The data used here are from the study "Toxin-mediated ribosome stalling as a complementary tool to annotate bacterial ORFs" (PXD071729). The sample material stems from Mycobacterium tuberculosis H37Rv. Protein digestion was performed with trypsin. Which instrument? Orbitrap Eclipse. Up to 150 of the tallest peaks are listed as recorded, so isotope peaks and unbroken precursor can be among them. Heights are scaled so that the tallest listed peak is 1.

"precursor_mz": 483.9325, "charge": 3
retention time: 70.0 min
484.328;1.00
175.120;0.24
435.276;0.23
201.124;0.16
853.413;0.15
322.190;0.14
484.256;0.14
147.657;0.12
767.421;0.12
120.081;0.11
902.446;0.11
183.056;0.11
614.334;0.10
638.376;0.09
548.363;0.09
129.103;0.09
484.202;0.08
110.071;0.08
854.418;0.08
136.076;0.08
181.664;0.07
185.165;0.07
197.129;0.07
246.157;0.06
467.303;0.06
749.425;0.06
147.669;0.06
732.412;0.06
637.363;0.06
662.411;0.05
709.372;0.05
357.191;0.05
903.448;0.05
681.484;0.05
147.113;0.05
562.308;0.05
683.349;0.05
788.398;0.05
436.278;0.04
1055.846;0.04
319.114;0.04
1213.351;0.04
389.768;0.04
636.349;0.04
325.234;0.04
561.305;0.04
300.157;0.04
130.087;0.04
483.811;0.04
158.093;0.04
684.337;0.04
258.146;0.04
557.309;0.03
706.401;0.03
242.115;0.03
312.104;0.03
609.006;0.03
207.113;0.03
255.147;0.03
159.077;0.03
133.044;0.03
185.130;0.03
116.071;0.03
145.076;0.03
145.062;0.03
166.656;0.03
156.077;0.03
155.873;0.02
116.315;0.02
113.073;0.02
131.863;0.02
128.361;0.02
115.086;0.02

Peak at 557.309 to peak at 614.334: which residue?
Taking the difference yields 57.025, in agreement with glycine (G), residue mass 57.021.

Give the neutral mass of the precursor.
The m/z less the proton mass (1.00728), all multiplied by 3, is 1448.776 Da.

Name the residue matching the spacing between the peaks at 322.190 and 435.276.
Observed difference: 113.086. Matching residue: leucine or isoleucine (L/I). Residue mass: 113.084.

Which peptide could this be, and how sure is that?
ARELSGSSNLLFR
Posterior probability: 0.99
Other candidates: n/a

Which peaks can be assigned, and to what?
120.081 = imm F, 158.093 = y1-NH3, 175.120 = y1, 258.146 = LSG internal, 322.190 = y2, 357.191 = b3, 435.276 = y3, 436.278 = y3 isotope, 548.363 = y4, 557.309 = b5, 614.334 = b6, 662.411 = y5, 683.349 = b7-H2O, 684.337 = b7-NH3, 732.412 = y6-NH3, 749.425 = y6, 788.398 = b8, 902.446 = b9, 903.448 = b9 isotope

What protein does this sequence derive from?
2,3,4,5-tetrahydropyridine-2,6-dicarboxylate N-succinyltransferase (dapD, P9WP21), residues 278 to 290.

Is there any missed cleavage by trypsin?
The peptide has 1, after R2.